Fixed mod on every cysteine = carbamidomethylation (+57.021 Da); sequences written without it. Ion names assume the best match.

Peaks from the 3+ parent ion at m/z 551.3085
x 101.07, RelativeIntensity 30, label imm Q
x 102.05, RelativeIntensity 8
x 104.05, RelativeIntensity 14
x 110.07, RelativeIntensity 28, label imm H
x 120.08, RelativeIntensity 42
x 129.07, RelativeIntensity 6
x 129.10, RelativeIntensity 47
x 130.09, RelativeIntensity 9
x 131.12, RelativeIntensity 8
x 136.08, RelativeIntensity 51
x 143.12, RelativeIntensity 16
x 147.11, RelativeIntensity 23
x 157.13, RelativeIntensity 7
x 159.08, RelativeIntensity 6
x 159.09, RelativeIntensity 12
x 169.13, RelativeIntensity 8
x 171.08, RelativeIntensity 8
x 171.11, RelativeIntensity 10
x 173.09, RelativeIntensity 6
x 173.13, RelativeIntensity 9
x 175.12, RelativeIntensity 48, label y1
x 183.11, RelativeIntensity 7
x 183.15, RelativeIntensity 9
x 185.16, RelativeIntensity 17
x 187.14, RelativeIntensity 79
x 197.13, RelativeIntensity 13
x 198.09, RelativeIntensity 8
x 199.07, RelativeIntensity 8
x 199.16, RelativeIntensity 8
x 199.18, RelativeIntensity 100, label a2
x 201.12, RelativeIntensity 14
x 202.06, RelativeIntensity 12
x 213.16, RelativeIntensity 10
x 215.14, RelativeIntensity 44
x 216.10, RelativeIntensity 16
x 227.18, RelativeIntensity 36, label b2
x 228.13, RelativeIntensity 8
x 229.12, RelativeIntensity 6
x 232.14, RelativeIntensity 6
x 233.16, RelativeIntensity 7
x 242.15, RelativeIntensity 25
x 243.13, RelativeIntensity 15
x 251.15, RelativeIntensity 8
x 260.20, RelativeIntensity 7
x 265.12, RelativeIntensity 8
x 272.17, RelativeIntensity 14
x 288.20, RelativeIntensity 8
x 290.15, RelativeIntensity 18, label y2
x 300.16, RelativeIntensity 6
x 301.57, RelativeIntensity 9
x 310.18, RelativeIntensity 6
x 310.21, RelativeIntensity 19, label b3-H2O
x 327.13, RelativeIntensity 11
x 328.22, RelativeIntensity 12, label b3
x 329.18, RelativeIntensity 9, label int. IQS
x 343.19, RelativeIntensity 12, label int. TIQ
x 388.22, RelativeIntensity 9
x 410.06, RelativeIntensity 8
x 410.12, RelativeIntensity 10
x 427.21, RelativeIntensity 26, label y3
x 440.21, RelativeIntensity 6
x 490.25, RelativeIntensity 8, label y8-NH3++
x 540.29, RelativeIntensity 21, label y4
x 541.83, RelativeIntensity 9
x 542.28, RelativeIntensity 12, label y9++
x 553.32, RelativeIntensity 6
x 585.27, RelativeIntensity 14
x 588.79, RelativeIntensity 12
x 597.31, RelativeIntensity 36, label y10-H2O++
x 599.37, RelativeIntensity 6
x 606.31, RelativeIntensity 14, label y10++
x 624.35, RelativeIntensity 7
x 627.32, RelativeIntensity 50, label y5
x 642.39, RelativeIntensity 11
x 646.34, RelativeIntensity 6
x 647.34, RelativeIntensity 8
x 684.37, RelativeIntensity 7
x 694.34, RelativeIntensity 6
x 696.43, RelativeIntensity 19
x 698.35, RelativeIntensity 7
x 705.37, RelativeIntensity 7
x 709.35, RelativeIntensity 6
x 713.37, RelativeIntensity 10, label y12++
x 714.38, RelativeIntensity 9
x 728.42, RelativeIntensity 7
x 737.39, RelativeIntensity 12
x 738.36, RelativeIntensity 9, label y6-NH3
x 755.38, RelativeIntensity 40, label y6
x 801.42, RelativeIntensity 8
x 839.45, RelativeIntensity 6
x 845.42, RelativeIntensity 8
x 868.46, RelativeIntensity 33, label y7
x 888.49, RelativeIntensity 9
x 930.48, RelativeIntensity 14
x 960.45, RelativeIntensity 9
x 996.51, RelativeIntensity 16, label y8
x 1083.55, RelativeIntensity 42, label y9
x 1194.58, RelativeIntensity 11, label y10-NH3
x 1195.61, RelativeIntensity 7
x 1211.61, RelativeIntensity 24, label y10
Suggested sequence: LLTIQSQLQSLHDR - 0.99
Molecular formula: C71H122N22O23
Calculated mass: 1650.9053 Da
Intensity explained: 42%
Bond coverage: 12 of 13
Observed mass: 1650.904 Da

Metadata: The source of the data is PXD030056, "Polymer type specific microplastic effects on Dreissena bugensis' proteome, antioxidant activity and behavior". Derived from Dreissena rostriformis bugensis. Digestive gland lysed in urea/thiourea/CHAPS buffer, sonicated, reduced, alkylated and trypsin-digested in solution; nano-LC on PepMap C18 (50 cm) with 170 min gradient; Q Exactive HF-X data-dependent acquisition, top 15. Conditions of this sample: material: digestive gland. Proteins were digested with trypsin. Instrument: Q Exactive HF-X.